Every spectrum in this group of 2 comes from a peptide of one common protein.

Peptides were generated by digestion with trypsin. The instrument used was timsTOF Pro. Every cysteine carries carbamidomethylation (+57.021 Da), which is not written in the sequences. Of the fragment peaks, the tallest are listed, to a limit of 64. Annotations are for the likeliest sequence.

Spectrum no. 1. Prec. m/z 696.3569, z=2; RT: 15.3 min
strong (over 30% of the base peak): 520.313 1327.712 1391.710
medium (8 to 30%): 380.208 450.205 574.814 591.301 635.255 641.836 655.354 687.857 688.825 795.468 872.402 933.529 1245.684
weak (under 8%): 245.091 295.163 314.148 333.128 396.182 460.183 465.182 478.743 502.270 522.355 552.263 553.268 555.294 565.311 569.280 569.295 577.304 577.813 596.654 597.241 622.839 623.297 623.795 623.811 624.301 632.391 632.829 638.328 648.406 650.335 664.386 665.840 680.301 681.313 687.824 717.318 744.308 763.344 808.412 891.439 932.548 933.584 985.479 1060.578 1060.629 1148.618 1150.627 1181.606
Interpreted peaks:
| m/z | ion |
|---|---|
| 520.313 | y4 |
| 648.406 | y5 |
| 795.468 | y6 |
| 932.548 | y7 |
| 1060.578 | y8 |
| 622.839 | y10(2+) |
| 245.091 | b2 |
| 460.183 | b4 |
| 597.241 | b5 |
| 744.308 | b6 |
| 872.402 | b7 |
| 623.297 | b10(2+) |
| 565.311 | y9-H2O(2+) |
| 396.182 | b4-CH4SO |
| 1181.606 | b10-CH4SO |
| 687.857 | precursor-NH3(2+) |
| 1391.710 | precursor |
| 450.205 | int(PSQH) |
| 623.795 | b10(2+) 13C |
| 624.301 | b10(2+) 13C2 |
Leading candidate: M[Oxidation]PSQHFKPYLK
Certainty: near certain

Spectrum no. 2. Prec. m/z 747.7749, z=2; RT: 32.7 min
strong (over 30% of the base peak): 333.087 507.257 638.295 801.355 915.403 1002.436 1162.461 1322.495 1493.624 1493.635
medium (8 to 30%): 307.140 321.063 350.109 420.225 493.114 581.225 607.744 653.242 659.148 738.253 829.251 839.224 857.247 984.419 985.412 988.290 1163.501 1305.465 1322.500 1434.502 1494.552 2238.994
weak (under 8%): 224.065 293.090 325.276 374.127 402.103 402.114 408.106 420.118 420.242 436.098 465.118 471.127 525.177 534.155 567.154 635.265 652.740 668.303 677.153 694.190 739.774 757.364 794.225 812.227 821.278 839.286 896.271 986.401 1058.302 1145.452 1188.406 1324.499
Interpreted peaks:
| m/z | ion |
|---|---|
| 307.140 | y2 |
| 420.225 | y3 |
| 507.257 | y4 |
| 638.295 | y5 |
| 801.355 | y6 |
| 915.403 | y7 |
| 1002.436 | y8 |
| 1162.461 | y9 |
| 1322.500 | y10 |
| 333.087 | b3 |
| 493.114 | b4 |
| 694.190 | b6 |
| 857.247 | b7 |
| 988.290 | b8 |
| 1188.406 | b10 |
| 984.419 | y8-H2O |
| 985.412 | y8-NH3 |
| 1305.465 | y10-NH3 |
| 652.740 | y10-H2O(2+) |
| 653.242 | y10-NH3(2+) |
| 677.153 | b6-NH3 |
| 1058.302 | b9-NH3 |
| 465.118 | a4 |
| 829.251 | a7 |
| 525.177 | int(CSNY) |
Leading candidate: GDCCSNYMSLCK
Certainty: near certain

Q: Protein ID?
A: Ectonucleotide pyrophosphatase/phosphodiesterase 2 (LOC116055694, A0A8C9XMB3, Sander lucioperca).

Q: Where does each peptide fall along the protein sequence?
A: GDCCSNYMSLCK (122-133), MPSQHFKPYLK (410-420).

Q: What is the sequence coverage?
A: 23 of 855 residues, which is 3%.